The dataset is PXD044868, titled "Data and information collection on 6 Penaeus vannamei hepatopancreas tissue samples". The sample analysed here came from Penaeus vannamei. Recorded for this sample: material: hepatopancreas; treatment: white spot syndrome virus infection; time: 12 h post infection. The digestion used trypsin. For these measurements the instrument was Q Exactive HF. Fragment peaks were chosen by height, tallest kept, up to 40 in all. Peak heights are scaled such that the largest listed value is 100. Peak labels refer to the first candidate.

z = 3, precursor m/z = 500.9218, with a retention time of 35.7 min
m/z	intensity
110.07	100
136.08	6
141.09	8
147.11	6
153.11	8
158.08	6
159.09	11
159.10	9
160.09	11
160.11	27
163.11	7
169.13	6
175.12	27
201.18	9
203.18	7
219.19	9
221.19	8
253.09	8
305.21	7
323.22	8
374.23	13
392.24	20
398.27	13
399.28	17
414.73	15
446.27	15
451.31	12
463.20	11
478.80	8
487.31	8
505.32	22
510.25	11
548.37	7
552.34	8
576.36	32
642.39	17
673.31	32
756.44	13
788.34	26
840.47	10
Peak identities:
175.12 y1 +R
510.25 y4 +GFM
673.31 y5 +Y
788.34 y6 +D
463.20 y7^2+ +H
392.24 b1 +(+304.21)-S
505.32 b2 +L
576.36 b3 +A
414.73 b5^2+ +HD
487.31 b2-H2O
548.37 a3
253.09 int HD
110.07 immonium H
136.08 immonium Y
Shortlist: {"(+304.21)-SLAHDYGFMR": "99%"}
PTMs: an iTRAQ 8-plex tag on the N-terminus
Elemental formula: C60[13C]7H101N18[15N]O18S
Precursor mass error: -4.1 ppm
Share of listed intensity explained: 54%
Precursor neutral mass: 1499.744 Da
Peptide ends: one end was not made by the enzyme